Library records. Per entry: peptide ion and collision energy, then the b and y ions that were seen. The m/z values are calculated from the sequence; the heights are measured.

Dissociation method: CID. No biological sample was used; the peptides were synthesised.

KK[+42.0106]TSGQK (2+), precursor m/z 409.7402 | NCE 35
    147.11, 100 <y1>
    244.15, 20 <b4^2+>
    272.66, 30 <b5^2+>
    275.17, 120 <y2>
    299.21, 70 <b2>
    332.19, 290 <y3>
    336.69, 10 <b6^2+>
    345.69, 40 <y6^2+>
    400.26, 999 <b3>
    419.22, 40 <y4>
    487.29, 10 <b4>
    520.27, 170 <y5>
    544.31, 110 <b5>
    672.37, 190 <b6>
    690.38, 390 <y6>

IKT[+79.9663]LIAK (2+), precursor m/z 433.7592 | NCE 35
    147.11, 370 <y1>
    218.15, 470 <y2>
    242.19, 549 <b2>
    268.65, 20 <b4^2+>
    313.17, 100 <y5^2+>
    325.19, 160 <b5^2+>
    331.23, 220 <y3>
    360.71, 70 <b6^2+>
    377.22, 999 <y6^2+>
    423.20, 200 <b3>
    444.32, 310 <y4>
    536.28, 120 <b4>
    625.33, 809 <y5>
    649.37, 390 <b5>
    720.41, 480 <b6>
    753.43, 919 <y6>

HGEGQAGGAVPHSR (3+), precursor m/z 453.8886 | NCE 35
    200.11, 20 <y3^2+>
    248.63, 230 <y4^2+>
    262.15, 20 <y2>
    290.63, 30 <b6^2+>
    298.17, 40 <y5^2+>
    319.14, 30 <b7^2+>
    333.69, 10 <y6^2+>
    347.65, 110 <b8^2+>
    362.20, 40 <y7^2+>
    383.17, 290 <b9^2+>
    390.71, 60 <y8^2+>
    399.21, 40 <y3>
    426.23, 30 <y9^2+>
    432.70, 140 <b10^2+>
    496.26, 999 <y4>
    509.21, 70 <b5>
    549.76, 20 <b12^2+>
    580.25, 40 <b6>
    583.29, 20 <y12^2+>
    593.27, 10 <b13^2+>
    595.33, 80 <y5>
    611.80, 50 <y13^2+>
    637.27, 30 <b7>
    666.37, 20 <y6>
    694.29, 140 <b8>
    723.39, 30 <y7>
    765.33, 430 <b9>
    780.41, 30 <y8>
    864.40, 90 <b10>

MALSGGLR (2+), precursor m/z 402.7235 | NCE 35
    175.12, 310 <y1>
    201.63, 10 <y4^2+>
    203.08, 470 <b2>
    245.14, 10 <y5^2+>
    288.20, 30 <y2>
    301.68, 110 <y6^2+>
    316.17, 350 <b3>
    337.20, 10 <y7^2+>
    345.22, 70 <y3>
    460.22, 40 <b5>
    489.28, 649 <y5>
    517.24, 10 <b6>
    602.36, 999 <y6>
    630.33, 20 <b7>
    673.40, 250 <y7>

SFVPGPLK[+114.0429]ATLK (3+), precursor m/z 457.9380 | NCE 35
    235.11, 210 <b2>
    334.18, 90 <b3>
    432.28, 20 <y4>
    442.78, 20 <y7^2+>
    471.29, 20 <y8^2+>
    488.25, 10 <b5>
    519.82, 999 <y9^2+>
    569.35, 989 <y10^2+>
    642.89, 20 <y11^2+>
    674.42, 10 <y5>

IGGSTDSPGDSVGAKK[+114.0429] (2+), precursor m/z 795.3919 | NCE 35
    261.16, 110 <y1>
    315.17, 10 <b4>
    389.25, 170 <y2>
    416.21, 10 <b5>
    460.29, 70 <y3>
    486.76, 50 <y9^2+>
    517.31, 360 <y4>
    530.28, 30 <y10^2+>
    531.24, 150 <b6>
    616.38, 110 <y5>
    618.27, 100 <b7>
    638.31, 40 <y12^2+>
    681.83, 80 <y13^2+>
    703.41, 410 <y6>
    710.34, 190 <y14^2+>
    715.33, 30 <b8>
    738.85, 410 <y15^2+>
    772.35, 20 <b9>
    818.44, 50 <y7>
    875.46, 110 <y8>
    887.37, 210 <b10>
    972.51, 999 <y9>
    974.41, 50 <b11>
    1059.54, 529 <y10>
    1073.47, 110 <b12>
    1130.50, 20 <b13>
    1174.57, 150 <y11>
    1201.53, 60 <b14>
    1275.62, 60 <y12>
    1329.63, 120 <b15>

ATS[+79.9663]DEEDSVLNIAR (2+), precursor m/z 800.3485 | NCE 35
    246.16, 80 <y2>
    340.09, 30 <b3>
    359.24, 90 <y3>
    444.25, 30 <y8^2+>
    455.12, 40 <b4>
    473.28, 360 <y4>
    508.77, 20 <y9^2+>
    573.29, 30 <y10^2+>
    584.16, 60 <b5>
    586.37, 490 <y5>
    630.81, 90 <y11^2+>
    685.44, 150 <y6>
    713.20, 110 <b6>
    714.31, 60 <y12^2+>
    764.83, 160 <y13^2+>
    772.47, 999 <y7>
    828.23, 70 <b7>
    887.49, 140 <y8>
    915.26, 30 <b8>
    1014.33, 60 <b9>
    1016.54, 120 <y9>
    1127.41, 60 <b10>
    1145.58, 80 <y10>
    1241.46, 40 <b11>
    1260.61, 20 <y11>
    1354.54, 70 <b12>
    1425.58, 10 <b13>
    1427.60, 10 <y12>

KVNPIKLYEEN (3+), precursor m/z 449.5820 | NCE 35
    133.06, 81 <y1>
    228.17, 12 <b2>
    262.10, 35 <y2>
    276.68, 105 <b5^2+>
    340.73, 70 <b6^2+>
    342.21, 70 <b3>
    391.15, 70 <y3>
    397.27, 186 <b7^2+>
    398.20, 70 <y6^2+>
    439.27, 81 <b4>
    478.80, 197 <b8^2+>
    543.32, 209 <b9^2+>
    552.35, 221 <b5>
    554.21, 58 <y4>
    560.29, 12 <y9^2+>
    607.84, 999 <b10^2+>
    667.29, 93 <y5>
    680.45, 46 <b6>
    793.53, 46 <b7>
    795.39, 139 <y6>